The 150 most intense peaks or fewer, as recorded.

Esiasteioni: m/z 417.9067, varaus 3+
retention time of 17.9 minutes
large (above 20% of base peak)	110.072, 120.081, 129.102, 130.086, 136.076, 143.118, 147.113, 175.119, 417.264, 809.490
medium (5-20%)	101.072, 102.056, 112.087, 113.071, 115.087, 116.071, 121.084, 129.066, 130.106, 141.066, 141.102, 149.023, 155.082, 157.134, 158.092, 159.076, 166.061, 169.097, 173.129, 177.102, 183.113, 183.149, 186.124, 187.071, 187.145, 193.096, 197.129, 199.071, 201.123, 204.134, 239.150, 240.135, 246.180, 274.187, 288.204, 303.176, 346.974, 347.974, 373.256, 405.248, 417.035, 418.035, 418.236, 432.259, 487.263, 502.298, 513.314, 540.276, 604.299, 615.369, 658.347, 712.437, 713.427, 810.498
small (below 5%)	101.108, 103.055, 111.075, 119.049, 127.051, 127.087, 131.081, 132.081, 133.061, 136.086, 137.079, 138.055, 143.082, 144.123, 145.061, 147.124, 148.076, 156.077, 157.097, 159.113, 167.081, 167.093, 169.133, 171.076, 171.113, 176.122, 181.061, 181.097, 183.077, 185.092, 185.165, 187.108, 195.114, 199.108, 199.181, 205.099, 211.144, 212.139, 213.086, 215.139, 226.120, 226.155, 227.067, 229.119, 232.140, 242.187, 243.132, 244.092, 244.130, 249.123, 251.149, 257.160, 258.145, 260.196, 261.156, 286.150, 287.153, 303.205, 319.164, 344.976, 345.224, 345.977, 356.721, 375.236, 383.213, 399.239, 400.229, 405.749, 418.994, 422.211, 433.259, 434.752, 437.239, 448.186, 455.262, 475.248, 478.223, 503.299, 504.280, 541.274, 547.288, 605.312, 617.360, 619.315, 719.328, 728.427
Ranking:
1. ADQKPPLEVVR (confidence 99%)
Modifications: none; Mass error: -0.0 ppm; Cleavages seen: 7 of 10; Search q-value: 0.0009
Annotation:
- y1 +R, 175.12
- y2 +V, 274.19
- y3 +V, 373.26
- y4 +E, 502.30
- y6 +PL, 712.44
- y6++, 356.72
- y7 +P, 809.49
- y7++, 405.25
- b2 +AD, 187.07
- b5 +QKP, 540.28
- y1-NH3, 158.09
- y2-NH3, 257.16
- b6-H2O, 619.32
- a2, 159.08
- int(PPLE), 437.24
- imm(Q), 101.07
- imm(K), 101.11
- imm(E), 102.06
- imm(R-NH3), 112.09
- y1 13C, 176.12
- y7++ 13C, 405.75
- y4 13C, 503.30
- y7 13C, 810.50

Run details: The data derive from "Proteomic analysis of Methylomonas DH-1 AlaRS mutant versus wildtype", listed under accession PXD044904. Sample source (organism): Methylomonas sp. The study asks why a single-point mutation (L219M) in alanyl-tRNA synthetase raises lactate tolerance in the methanotroph Methylomonas sp. DH-1. Whole-cell proteomes of strains carrying wild-type AlaRS or AlaRS L219M were compared under normal growth and lactate stress. Cell lysate proteins (100 µg) in TEAB reduced with DTT, alkylated with IAA, trypsin-digested, desalted on Oasis HLB; nanoLC on PepMap C18 50 cm, 130 min gradient; Q Exactive Plus positive mode, data-dependent top 12. The sample: strain: DH-1; material: cells; medium: nitrate mineral salts medium with 20% methane. Protease used: trypsin. The spectra come from Q Exactive Plus, and fragmentation was by HCD.